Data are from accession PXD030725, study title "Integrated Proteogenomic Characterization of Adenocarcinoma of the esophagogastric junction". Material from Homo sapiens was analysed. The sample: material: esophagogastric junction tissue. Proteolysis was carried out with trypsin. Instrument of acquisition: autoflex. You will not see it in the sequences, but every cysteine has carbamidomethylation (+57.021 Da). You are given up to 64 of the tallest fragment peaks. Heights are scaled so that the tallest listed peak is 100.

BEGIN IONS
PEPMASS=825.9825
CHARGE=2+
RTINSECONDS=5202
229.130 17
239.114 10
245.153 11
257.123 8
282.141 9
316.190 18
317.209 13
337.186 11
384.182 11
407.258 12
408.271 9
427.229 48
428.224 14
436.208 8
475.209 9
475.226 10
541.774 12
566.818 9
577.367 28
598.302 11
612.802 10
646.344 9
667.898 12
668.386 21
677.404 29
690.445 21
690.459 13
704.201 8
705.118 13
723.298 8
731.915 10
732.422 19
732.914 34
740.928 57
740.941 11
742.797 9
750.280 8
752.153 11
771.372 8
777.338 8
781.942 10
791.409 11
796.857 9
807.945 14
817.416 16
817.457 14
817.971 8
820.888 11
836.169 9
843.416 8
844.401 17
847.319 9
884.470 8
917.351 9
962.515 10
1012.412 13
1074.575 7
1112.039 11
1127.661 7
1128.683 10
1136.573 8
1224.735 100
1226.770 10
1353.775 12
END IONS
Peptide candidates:
* AVQQPD[Dehydrated]GLAVLGIFLK (35%)
Identified fragments: 407.258 = y3 | 577.367 = y5 | 690.459 = y6 | 1127.661 = y11 | 1224.735 = y12 | 740.928 = y14++ | 427.229 = b4 | 791.409 = b8 | 1074.575 = b11 | 667.898 = y13-H2O++ | 668.386 = y13-NH3++ | 731.915 = y14-H2O++ | 732.422 = y14-NH3++ | 781.942 = y15-NH3++ | 282.141 = b3-NH3 | 817.457 = prec-NH3++ | 229.130 = int QQ-CO | 257.123 = int QQ